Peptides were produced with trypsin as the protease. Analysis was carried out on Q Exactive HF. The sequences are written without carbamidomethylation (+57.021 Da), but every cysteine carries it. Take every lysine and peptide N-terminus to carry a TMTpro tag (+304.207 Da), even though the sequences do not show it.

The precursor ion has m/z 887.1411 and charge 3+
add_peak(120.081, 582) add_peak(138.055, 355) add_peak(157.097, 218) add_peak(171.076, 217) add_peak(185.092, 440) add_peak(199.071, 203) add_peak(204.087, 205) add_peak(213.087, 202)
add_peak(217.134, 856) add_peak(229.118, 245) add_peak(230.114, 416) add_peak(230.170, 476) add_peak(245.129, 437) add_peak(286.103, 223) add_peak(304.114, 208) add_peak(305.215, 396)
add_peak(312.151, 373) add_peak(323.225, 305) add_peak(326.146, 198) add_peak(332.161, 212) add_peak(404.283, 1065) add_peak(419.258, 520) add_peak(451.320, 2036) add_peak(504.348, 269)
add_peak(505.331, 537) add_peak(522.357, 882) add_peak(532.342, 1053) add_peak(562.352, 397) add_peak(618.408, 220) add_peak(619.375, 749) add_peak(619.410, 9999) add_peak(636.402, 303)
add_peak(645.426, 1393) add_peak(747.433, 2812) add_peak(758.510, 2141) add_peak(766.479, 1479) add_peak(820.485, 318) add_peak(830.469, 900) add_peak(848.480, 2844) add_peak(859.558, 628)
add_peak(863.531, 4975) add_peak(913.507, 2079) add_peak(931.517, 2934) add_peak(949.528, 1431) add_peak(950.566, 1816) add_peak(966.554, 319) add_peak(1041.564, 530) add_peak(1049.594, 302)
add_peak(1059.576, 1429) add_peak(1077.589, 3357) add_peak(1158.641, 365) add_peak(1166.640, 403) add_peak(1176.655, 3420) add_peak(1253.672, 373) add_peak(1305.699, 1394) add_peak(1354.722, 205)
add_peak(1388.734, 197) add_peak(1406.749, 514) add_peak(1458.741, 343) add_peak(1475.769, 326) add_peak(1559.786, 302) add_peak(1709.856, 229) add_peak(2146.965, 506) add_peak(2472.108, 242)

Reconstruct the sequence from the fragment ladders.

The neutral mass is 2658.401 Da for the 3+ precursor at m/z 887.1411.

y series, reading in from the C-terminus, initial value water plus a proton (19.018):
y1 451.320: +432.302 = K(+304.21)
y2 522.357: +71.037 = A
y3 619.410: +97.053 = P
y4 766.479: +147.069 = F
y5 863.531: +97.052 = P
y6 950.566: +87.035 = S
y8 1166.640: +216.074 = possibly D + T, or E + S (order not shown)
y9 1253.672: +87.032 = S
y10 1354.722: +101.050 = T
From the final y ion to the full peptide (MH+): 1304.69 = unidentified residues

b series read N-terminus first; origin at a proton (1.007):
b1 404.283: +403.276 = V with the terminal +304.21
b2 505.331: +101.048 = T
b3 562.352: +57.021 = G
b4 619.375: +57.023 = G
b5 747.433: +128.058 = Q
b6 848.480: +101.047 = T
b7 949.528: +101.048 = T
b8 1077.589: +128.061 = Q
b9 1176.655: +99.066 = V
b10 1305.699: +129.044 = E
b11 1406.749: +101.050 = T
b(n) 1709.856: +303.107 = unidentified residues

Result: VTGGQTTQVETS<gap 216.074>SPFPAK, incomplete where a mass is shown.

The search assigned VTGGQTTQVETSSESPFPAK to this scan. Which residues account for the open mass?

SE accounts for the 216.074 gap (calc. 216.075).
Whole peptide: calculated 2658.400 Da, measured 2658.401.

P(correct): 99%
Ion assignments: 120.081 Imm-F | 157.097 int(SP-CO) | 185.092 int(SP) | 217.134 int(PF-CO) | 229.118 int(VE) | 230.114 int(QT) | 245.129 int(PF) | 286.103 int(SSE-H2O) | 304.114 int(SSE) | 305.215 tag ion | 332.161 int(SPF) | 404.283 b1 | 451.320 y1 | 504.348 y2-H2O | 505.331 b2 | 522.357 y2 | 562.352 b3 | 619.375 b4 | 619.410 y3 | 747.433 b5 | 766.479 y4 | 820.485 a6 | 830.469 b6-H2O | 848.480 b6 | 863.531 y5 | 931.517 b7-H2O | 949.528 b7 | 950.566 y6 | 1049.594 a8 | 1059.576 b8-H2O | 1077.589 b8 | 1158.641 b9-H2O | 1166.640 y8 | 1176.655 b9 | 1253.672 y9 | 1305.699 b10 | 1354.722 y10 | 1388.734 b11-H2O | 1406.749 b11 | 1475.769 b12-H2O | 1709.856 b14